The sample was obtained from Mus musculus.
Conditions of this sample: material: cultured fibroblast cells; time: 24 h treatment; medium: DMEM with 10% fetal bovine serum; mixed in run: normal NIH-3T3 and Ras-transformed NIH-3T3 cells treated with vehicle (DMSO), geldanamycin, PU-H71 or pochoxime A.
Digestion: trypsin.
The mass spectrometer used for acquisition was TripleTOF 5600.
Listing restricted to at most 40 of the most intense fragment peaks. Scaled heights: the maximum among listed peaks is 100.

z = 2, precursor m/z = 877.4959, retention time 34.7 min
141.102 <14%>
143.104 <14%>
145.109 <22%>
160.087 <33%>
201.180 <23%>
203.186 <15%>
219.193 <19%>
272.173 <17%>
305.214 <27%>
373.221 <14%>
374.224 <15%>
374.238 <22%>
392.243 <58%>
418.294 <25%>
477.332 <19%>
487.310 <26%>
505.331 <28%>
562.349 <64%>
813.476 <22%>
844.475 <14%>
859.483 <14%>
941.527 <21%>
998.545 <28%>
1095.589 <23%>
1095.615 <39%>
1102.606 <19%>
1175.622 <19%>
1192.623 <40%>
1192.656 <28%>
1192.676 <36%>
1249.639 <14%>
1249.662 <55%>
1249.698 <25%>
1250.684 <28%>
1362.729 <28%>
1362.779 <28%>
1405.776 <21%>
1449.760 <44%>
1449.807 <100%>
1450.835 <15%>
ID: [iTRAQ8plex]-SLGPPGPPFNITPR
Est. probability: 99%
Molecular formula: C74[13C]7H128N21[15N]O21 | Explained intensity: 46% | Backbone bonds with an ion: 9 of 13 | Source protein: Myoferlin (Myof, Q69ZN7) | Position in protein: 1757-1770 | Protein's organism: Mus musculus | Measured neutral mass: 1752.977 Da
Peak assignments: 272.173 (y2), 373.221 (y3), 844.475 (y7), 941.527 (y8), 998.545 (y9), 1095.589 (y10), 1192.656 (y11), 1249.662 (y12), 1362.729 (y13), 392.243 (b1), 505.331 (b2), 562.349 (b3), 813.476 (b6), 1175.622 (y11-NH3), 487.310 (b2-H2O), 1250.684 (b10-H2O), 477.332 (a2), 305.214 (cleaved tag)